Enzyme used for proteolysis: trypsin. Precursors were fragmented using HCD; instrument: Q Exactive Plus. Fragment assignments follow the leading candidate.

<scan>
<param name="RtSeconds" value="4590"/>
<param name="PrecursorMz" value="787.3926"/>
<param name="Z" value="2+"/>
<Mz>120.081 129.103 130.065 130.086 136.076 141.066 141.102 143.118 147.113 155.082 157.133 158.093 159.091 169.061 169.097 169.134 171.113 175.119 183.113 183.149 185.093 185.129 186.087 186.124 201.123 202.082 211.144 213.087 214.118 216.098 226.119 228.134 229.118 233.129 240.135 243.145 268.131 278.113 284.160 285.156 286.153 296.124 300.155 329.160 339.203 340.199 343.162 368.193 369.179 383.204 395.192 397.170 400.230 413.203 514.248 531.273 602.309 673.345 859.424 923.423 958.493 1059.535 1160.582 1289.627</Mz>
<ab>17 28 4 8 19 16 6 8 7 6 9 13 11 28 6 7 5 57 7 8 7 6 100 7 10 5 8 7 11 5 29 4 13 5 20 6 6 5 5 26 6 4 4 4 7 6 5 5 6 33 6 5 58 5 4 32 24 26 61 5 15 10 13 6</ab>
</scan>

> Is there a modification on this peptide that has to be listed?
No, none.

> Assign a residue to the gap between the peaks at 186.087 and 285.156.
The difference is 99.069, which corresponds to valine (V), residue mass 99.068.

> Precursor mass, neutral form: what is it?
M = (m/z − 1.00728) × 2 = 1572.771 Da.

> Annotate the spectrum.
175.119 = y1+ +R; 400.230 = y3+ +PQ; 531.273 = y4+ +M; 602.309 = y5+ +A; 673.345 = y6+ +A; 859.424 = y7+ +W; 958.493 = y8+ +V; 1059.535 = y9+ +T; 1160.582 = y10+ +T; 1289.627 = y11+ +E; 186.087 = b2+ +AN; 285.156 = b3+ +V; 286.153 = y2-NH3+; 383.204 = y3-NH3+; 514.248 = y4-NH3+; 169.061 = b2-NH3+; 268.131 = b3-NH3+; 397.170 = b4-NH3+; 158.093 = a2+; 183.113 = internal-TV-H2O; 186.124 = internal-NV-CO; 201.123 = internal-TV; 214.118 = internal-NV; 226.119 = internal-PQ; 229.118 = internal-VE; 329.160 = internal-WAA; 343.162 = internal-NVE; 159.091 = Imm-W

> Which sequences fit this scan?
ANVETTVWAAMPQR
Conf.: 0.99

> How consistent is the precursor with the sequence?
The mass error is -0.8 ppm, as the calculated m/z is 787.3932.

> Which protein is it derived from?
Hydroxylamine oxidoreductase (SAMN05216334_1554, A0A1H5YFG4, Nitrosomonas ureae), residues 234 to 247 (other genes whose proteins hold it: 2).